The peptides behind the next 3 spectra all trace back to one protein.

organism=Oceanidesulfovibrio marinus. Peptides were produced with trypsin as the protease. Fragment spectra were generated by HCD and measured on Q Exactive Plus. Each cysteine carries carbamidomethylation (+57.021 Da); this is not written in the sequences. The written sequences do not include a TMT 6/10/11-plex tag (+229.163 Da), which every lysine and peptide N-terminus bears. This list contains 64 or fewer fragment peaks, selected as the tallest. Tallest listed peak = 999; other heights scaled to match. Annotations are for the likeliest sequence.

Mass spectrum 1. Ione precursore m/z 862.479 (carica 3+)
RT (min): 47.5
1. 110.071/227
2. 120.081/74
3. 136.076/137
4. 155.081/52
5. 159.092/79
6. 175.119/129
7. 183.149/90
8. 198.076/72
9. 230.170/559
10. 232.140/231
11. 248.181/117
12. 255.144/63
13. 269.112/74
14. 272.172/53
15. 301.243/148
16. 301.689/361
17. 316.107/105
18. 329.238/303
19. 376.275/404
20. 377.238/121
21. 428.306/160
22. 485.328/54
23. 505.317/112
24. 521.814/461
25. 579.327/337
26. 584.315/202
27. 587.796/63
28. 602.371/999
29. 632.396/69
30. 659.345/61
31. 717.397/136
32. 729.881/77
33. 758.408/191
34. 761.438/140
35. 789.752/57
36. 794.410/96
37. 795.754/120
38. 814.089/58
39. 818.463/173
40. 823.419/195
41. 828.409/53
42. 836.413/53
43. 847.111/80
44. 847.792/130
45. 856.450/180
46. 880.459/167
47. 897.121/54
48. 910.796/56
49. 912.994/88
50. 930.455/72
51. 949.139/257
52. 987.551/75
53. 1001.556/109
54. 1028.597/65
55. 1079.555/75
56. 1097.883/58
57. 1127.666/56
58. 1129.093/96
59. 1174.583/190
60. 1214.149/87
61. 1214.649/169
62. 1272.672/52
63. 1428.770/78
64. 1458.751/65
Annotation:
- 230.170: whole tag
- 521.814: y8²⁺
- 579.327: y9²⁺
- 329.238: b1
- 584.315: y6
- 818.463: b6
- 428.306: b2
- 301.243: a1
- 761.438: b5
- 175.119: y1
- 1001.556: b14²⁺
- 1129.093: y19²⁺
- 912.994: y15²⁺
- 159.092: W immonium
- 1428.770: b11
- 729.881: y11²⁺
- 1079.555: y18²⁺
- 120.081: F immonium
- 632.396: b4
- 1458.751: y11
- 1028.597: b8
- 255.144: y2-NH3
- 1127.666: b9
- 485.328: b3
- 272.172: y2
- 1272.672: y10
What it could be: {"VVGFEGPIVWDDTKPGGTPR": "99%"}

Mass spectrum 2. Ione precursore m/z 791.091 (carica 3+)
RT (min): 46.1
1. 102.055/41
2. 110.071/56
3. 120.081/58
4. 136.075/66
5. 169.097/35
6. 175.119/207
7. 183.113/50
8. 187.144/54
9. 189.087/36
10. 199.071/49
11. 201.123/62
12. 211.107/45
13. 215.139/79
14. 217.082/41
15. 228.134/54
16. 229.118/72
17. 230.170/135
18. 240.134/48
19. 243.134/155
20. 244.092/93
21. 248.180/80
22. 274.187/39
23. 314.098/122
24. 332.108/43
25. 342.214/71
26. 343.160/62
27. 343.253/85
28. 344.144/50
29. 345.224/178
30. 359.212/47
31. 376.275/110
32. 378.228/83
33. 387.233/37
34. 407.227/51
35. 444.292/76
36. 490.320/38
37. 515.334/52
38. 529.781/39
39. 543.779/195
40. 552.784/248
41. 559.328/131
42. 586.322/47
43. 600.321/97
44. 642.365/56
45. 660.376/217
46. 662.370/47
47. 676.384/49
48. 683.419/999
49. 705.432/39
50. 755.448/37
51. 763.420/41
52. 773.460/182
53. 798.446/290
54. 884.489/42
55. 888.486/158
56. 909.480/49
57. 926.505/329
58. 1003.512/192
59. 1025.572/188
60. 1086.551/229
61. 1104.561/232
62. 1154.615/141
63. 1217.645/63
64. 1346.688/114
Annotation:
- 683.419: y7
- 926.505: y9
- 798.446: y8
- 1104.561: b8
- 1086.551: b8-H2O
- 660.376: b4
- 175.119: y1
- 1003.512: b7
- 1025.572: y10
- 773.460: b5
- 345.224: y3
- 888.486: b6
- 243.134: internal LE
- 1154.615: y11
- 230.170: whole tag
- 559.328: b3
- 314.098: internal DDT-H2O
- 1346.688: b10
- 244.092: internal QD
- 215.139: internal LT
- 444.292: y4
- 229.118: internal LD
- 342.214: y7²⁺
- 1217.645: b9
- 201.123: internal SL
- 343.160: internal VQD
- 642.365: b4-H2O
- 228.134: internal VQ
- 187.144: internal LT-CO
- 515.334: y5
- 183.113: internal SL-H2O
- 344.144: internal LDD
- 199.071: internal DT-H2O
- 909.480: y9-NH3
- 240.134: internal PAA
- 359.212: b1
- 332.108: internal DDT
- 217.082: internal DT
- 102.055: E immonium
- 274.187: y2
- 755.448: b5-H2O
- 189.087: internal DT-CO
- 169.097: internal PA
What it could be: {"ESLTLDDTLEVQDPAAVAVR": "99%"}

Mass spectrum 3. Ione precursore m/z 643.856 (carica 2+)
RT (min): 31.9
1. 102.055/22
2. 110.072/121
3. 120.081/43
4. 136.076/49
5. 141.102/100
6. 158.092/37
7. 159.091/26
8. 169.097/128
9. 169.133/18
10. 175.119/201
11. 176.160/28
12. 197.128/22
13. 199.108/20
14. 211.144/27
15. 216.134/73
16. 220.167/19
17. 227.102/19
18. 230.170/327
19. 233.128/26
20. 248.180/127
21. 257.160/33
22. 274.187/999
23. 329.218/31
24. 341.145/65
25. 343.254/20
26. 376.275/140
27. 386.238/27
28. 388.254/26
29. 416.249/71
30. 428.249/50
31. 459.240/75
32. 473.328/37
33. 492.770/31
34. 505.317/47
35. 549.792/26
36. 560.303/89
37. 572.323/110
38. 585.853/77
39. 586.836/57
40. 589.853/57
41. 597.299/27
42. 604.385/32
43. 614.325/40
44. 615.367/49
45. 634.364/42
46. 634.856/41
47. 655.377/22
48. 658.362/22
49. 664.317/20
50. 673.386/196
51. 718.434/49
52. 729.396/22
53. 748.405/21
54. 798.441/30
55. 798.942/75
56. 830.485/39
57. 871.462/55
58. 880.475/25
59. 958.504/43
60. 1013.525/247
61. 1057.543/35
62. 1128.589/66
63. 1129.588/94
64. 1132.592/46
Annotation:
- 274.187: y2
- 230.170: whole tag
- 1013.525: b7
- 175.119: y1
- 673.386: b4
- 560.303: b3
- 416.249: b1
- 341.145: internal PQD
- 871.462: y8
- 634.856: p-H2O²⁺
- 614.325: y5
- 158.092: y1-NH3
- 257.160: y2-NH3
- 211.144: internal IP
- 597.299: y5-NH3
- 388.254: a1
- 159.091: W immonium
- 655.377: b4-H2O
What it could be: {"WGSIPQDVR": "99%"}

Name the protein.
GDP-L-fucose synthase (fcl, A0ABX6NF16).

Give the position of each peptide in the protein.
WGSIPQDVR (210-218), ESLTLDDTLEVQDPAAVAVR (219-238), VVGFEGPIVWDDTKPGGTPR (294-313).

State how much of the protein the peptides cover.
Together they cover 49 out of 350 residues (14%).